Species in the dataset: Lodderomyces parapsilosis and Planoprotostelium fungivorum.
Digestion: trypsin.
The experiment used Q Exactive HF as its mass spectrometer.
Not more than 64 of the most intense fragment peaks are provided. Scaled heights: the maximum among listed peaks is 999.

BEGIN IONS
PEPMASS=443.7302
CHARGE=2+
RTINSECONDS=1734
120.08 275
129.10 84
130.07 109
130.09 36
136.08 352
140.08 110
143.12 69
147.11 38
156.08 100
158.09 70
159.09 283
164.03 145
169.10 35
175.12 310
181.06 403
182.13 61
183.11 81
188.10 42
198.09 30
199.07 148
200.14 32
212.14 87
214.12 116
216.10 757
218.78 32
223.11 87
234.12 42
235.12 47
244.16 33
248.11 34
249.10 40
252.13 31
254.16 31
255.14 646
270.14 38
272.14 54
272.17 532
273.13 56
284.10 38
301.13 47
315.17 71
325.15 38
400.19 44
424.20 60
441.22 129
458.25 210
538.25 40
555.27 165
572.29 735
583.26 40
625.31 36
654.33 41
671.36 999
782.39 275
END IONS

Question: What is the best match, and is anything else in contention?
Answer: SQVNWPR (confidence 0.99)

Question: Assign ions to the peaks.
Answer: 671.36: y5 | 216.10: b2 | 572.29: y4 | 255.14: y2-NH3 | 272.17: y2 | 175.12: y1 | 159.09: imm W | 782.39: y6-NH3 | 458.25: y3 | 555.27: y4-NH3 | 199.07: b2-NH3 | 441.22: y3-NH3 | 214.12: internal VN | 315.17: b3 | 158.09: y1-NH3 | 273.13: internal NW-CO | 301.13: internal NW | 188.10: a2 | 654.33: y5-NH3 | 254.16: y2-H2O | 198.09: b2-H2O

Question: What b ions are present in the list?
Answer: b2 and b3.